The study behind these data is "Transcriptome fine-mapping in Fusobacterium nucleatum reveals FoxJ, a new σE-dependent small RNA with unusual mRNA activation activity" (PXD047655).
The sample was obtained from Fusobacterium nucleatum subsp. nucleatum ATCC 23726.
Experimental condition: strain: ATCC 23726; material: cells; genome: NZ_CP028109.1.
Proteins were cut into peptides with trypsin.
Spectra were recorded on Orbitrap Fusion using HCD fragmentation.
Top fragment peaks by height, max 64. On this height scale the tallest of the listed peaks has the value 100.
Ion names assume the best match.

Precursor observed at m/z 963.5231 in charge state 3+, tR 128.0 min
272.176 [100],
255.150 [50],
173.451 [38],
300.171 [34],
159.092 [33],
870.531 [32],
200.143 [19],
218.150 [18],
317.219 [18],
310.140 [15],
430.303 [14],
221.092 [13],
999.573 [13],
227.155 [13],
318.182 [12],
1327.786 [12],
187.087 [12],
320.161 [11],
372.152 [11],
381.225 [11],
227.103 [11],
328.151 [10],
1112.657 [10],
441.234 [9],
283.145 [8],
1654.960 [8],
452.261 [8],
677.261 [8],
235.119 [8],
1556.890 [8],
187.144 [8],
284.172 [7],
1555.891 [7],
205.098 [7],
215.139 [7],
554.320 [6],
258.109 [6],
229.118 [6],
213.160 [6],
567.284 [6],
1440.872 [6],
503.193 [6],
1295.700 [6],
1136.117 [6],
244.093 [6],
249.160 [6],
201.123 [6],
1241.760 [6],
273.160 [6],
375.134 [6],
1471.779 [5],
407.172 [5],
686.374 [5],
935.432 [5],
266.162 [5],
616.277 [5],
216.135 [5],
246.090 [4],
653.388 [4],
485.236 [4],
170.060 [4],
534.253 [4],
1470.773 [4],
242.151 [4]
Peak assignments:
159.092: Imm-W
187.144: internal TI-CO
201.123: y2-NH3
213.160: internal IV
215.139: internal TI
216.135: internal SK
218.150: y2
221.092: internal YG
227.103: internal EP
229.118: internal DL
242.151: internal QI
244.093: internal NE
246.090: internal MN
258.109: internal EQ
272.176: a2
300.171: b2
310.140: internal PET-H2O
317.219: y3
320.161: internal YGV
328.151: internal PET
372.152: internal NEQ
375.134: internal MNE
430.303: y4
441.234: internal PETI
485.236: internal NEQI
503.193: internal MNEQ
554.320: internal PETII
653.388: internal PETIIV
870.531: y8
999.573: y9
1112.657: y10
1327.786: y12
1440.872: y13
1555.891: y14
1556.890: y14 M+1
1654.960: y15
Peptide: WLYGVMNEQIVDLSKLEPETIIVAK (confidence 0.90)
Chemical formula: C133H214N30O39S | Theoretical neutral mass: 2887.5405 Da | Precursor error: +2.4 ppm | From protein: Phosphoenolpyruvate-protein phosphotransferase (ptsP, D5RFR8) | Residues whose order the peaks leave open: W1-L2, Y3-I10, S14-K15, P18-I21, A24-K25